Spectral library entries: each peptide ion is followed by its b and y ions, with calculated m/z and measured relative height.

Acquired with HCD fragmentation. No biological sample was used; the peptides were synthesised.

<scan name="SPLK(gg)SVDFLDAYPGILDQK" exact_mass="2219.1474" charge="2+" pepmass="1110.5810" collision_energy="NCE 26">
<peak_mz>185.092 275.171 298.176 390.198 503.282 540.314 627.346 673.388 726.414 770.441 841.441 933.504 961.997 988.510 1004.541 1018.539 1037.528 1067.065 1101.594 1119.568 1216.621 1232.652 1287.658 1379.721 1450.721 1494.747 1680.848 1717.880 1830.964 1945.991</peak_mz>
<intensity>20 160 20 120 170 230 100 30 140 999 170 220 120 150 220 100 50 50 959 250 140 150 170 150 559 210 160 70 50 50</intensity>
<label>"b2+" "y2+" "b3+" "y3+" "y4+" "b4+" "b5+" "y6+" "b6+" "y7+" "b7+" "y8+" "y16++" "b8+" "y9+" "y17++" "b18++" "y18++" "b9+" "y10+" "b10+" "y11+" "b11+" "y12+" "b12+" "y13+" "y15+" "b15+" "b16+" "b17+"</label>
</scan>

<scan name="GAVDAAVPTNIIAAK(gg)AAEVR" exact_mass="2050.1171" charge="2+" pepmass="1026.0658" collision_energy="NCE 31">
<peak_mz>175.119 228.134 274.187 343.161 414.198 474.267 485.235 545.304 584.304 734.418 783.952 787.442 858.479 929.516 1009.531 1042.600 1155.684 1269.727 1370.775 1467.828 1566.896 1637.933</peak_mz>
<intensity>20 20 30 60 80 10 400 30 120 90 50 50 60 110 10 130 40 30 30 999 70 30</intensity>
<label>"y1+" "b3+" "y2+" "b4+" "b5+" "y4+" "b6+" "y5+" "b7+" "y13++" "y14++" "y6+" "y7+" "y8+" "b11+" "y9+" "y10+" "y11+" "y12+" "y13+" "y14+" "y15+"</label>
</scan>

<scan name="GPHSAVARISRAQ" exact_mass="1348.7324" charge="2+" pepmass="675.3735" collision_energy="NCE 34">
<peak_mz>147.076 155.081 218.114 292.140 379.172 450.210 450.772 461.247 486.291 529.807 549.278 566.820 574.331 598.336 602.339 620.315 646.863 776.416 801.469 971.574 1058.607</peak_mz>
<intensity>265 163 102 550 265 265 61 122 61 163 245 999 245 224 428 102 122 163 82 102 204</intensity>
<label>"y1+" "b2+" "y2+" "b3+" "b4+" "b5+" "y8++" "y4+" "y9++" "y10++" "b6+" "b11++" "y5+" "y11++" "b12++" "b7+" "y12++" "b8+" "y7+" "y9+" "y10+"</label>
</scan>

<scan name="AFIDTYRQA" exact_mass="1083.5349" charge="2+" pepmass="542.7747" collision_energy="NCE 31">
<peak_mz>218.114 219.113 332.197 374.215 433.722 434.222 447.224 537.278 638.326 753.353 866.437 867.436 1013.505</peak_mz>
<intensity>20 529 40 60 30 10 20 140 410 999 699 280 30</intensity>
<label>"y2+" "b2+" "b3+" "y3+" "y7++" "b7++" "b4+" "y4+" "y5+" "y6+" "y7+" "b7+" "y8+"</label>
</scan>

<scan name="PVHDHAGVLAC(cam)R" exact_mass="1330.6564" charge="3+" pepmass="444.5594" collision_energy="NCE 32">
<peak_mz>175.119 197.128 260.139 293.640 329.159 334.187 335.150 357.670 406.187 407.204 442.232 449.214 499.745 519.271 568.275 586.273 617.809 618.339 675.361 714.332 746.398 813.400 883.457 998.484</peak_mz>
<intensity>230 170 80 470 150 40 180 370 699 90 160 190 150 939 440 170 190 300 999 200 629 80 480 280</intensity>
<label>"y1+" "b2+" "y4++" "b5++" "b6++" "b3+" "y2+" "b7++" "y3+" "b8++" "y8++" "b4+" "y9++" "y4+" "y10++" "b5+" "y11++" "y5+" "y6+" "b7+" "y7+" "b8+" "y8+" "y9+"</label>
</scan>

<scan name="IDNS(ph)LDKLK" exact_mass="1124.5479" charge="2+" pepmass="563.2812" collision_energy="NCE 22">
<peak_mz>147.113 229.118 260.197 343.161 388.292 449.226 503.319 506.739 616.403 738.271 783.401 866.366 897.444 979.450 1012.471</peak_mz>
<intensity>480 360 340 90 430 999 200 889 160 300 150 200 330 410 320</intensity>
<label>"y1+" "b2+" "y2+" "b3+" "y3+" "y7++" "y4+" "y8++" "y5+" "b6+" "y6+" "b7+" "y7+" "b8+" "y8+"</label>
</scan>

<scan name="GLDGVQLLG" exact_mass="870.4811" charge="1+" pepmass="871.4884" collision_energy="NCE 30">
<peak_mz>171.113 189.123 286.140 343.161 442.230 570.288 683.372 796.456</peak_mz>
<intensity>80 60 999 120 140 80 220 50</intensity>
<label>"b2+" "y2+" "b3+" "b4+" "b5+" "b6+" "b7+" "b8+"</label>
</scan>

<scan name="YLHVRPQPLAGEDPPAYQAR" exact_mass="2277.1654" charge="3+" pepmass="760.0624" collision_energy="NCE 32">
<peak_mz>175.119 246.156 277.155 335.195 353.188 374.215 401.714 414.214 447.751 459.227 496.277 513.282 537.278 552.819 588.338 608.315 616.849 669.383 681.370 692.846 705.368 738.883 787.410 802.421 883.453 894.494 917.448 932.987 1001.516 1046.490 1103.512 1174.549 1232.690 1361.732 1384.686 1476.759</peak_mz>
<intensity>30 10 30 10 80 10 380 120 150 10 90 20 40 130 80 40 40 60 30 20 310 80 10 999 40 160 70 60 90 20 80 80 10 30 20 100</intensity>
<label>"y1+" "y2+" "b2+" "b5++" "y6++" "y3+" "y7++" "b3+" "b7++" "y8++" "b8++" "b4+" "y4+" "b9++" "b10++" "y5+" "b11++" "b5+" "b12++" "y13++" "y6+" "b13++" "b14++" "y7+" "y16++" "b7+" "y8+" "y17++" "y18++" "y9+" "y10+" "y11+" "b11+" "b12+" "y13+" "b13+"</label>
</scan>

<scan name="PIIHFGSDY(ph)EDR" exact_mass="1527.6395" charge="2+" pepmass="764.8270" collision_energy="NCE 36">
<peak_mz>175.119 211.144 290.146 324.228 461.287 534.687 603.217 608.355 659.759 662.218 777.245 864.277 921.299 1068.367 1205.426 1318.510</peak_mz>
<intensity>500 809 170 130 180 20 410 30 60 290 50 170 859 999 310 100</intensity>
<label>"y1+" "b2+" "y2+" "b3+" "b4+" "y8++" "y9++" "b5+" "y10++" "y4+" "y5+" "y6+" "y7+" "y8+" "y9+" "y10+"</label>
</scan>

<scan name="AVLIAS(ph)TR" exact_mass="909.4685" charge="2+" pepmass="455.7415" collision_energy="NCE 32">
<peak_mz>171.113 175.119 276.167 284.197 314.147 370.689 443.165 514.202 627.286 740.370</peak_mz>
<intensity>999 190 270 360 40 30 80 160 260 290</intensity>
<label>"b2+" "y1+" "y2+" "b3+" "y5++" "y6++" "y3+" "y4+" "y5+" "y6+"</label>
</scan>

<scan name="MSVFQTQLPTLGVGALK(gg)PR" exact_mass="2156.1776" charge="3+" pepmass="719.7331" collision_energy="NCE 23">
<peak_mz>175.119 219.080 272.172 314.200 318.148 349.719 378.230 427.764 456.275 465.217 512.817 514.310 593.275 611.867 627.394 668.409 694.323 698.431 732.438 755.452 782.962 822.381 846.991 854.521 911.542 920.526 935.466 943.514 970.060 1013.576 1024.626 1125.674 1133.566 1222.727 1246.650 1303.672 1335.811 1402.740</peak_mz>
<intensity>10 90 360 50 140 30 130 90 130 90 80 310 160 549 260 230 70 230 160 999 390 130 290 130 470 410 280 80 70 70 40 20 70 150 40 130 20 20</intensity>
<label>"y1+" "b2+" "y2+" "y4++" "b3+" "y5++" "y6++" "y7++" "y8++" "b4+" "y9++" "y3+" "b5+" "y11++" "y4+" "y12++" "b6+" "y5+" "y13++" "y6+" "y14++" "b7+" "y15++" "y7+" "y8+" "y16++" "b8+" "b17++" "y17++" "y18++" "y9+" "y10+" "b10+" "y11+" "b11+" "b12+" "y12+" "b13+"</label>
</scan>

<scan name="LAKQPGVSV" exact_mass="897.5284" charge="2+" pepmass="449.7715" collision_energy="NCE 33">
<peak_mz>118.086 185.128 205.118 269.671 298.182 304.187 313.223 347.716 361.208 391.232 441.282 458.261 586.320 595.356 694.425 714.414 781.457 785.452</peak_mz>
<intensity>320 200 999 10 70 30 60 20 10 10 290 809 40 150 180 290 40 230</intensity>
<label>"y1+" "b2+" "y2+" "b5++" "b6++" "y3+" "b3+" "b7++" "y4+" "b8++" "b4+" "y5+" "y6+" "b6+" "b7+" "y7+" "b8+" "y8+"</label>
</scan>

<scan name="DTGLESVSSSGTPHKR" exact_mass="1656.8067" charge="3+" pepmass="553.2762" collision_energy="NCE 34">
<peak_mz>175.119 217.082 220.640 269.166 274.103 303.214 319.690 348.201 387.187 391.717 435.233 440.273 478.749 516.230 528.283 537.326 571.799 636.321 638.373 692.863 695.395 721.373 782.427 869.459 956.491 1055.559 1142.591</peak_mz>
<intensity>516 999 17 117 466 166 17 50 266 166 250 67 866 50 383 733 749 733 83 133 300 583 283 316 666 67 67</intensity>
<label>"y1+" "b2+" "y3++" "y4++" "b3+" "y2+" "y5++" "y6++" "b4+" "y7++" "y8++" "y3+" "y9++" "b5+" "y10++" "y4+" "y11++" "y12++" "y5+" "y13++" "y6+" "y14++" "y7+" "y8+" "y9+" "y10+" "y11+"</label>
</scan>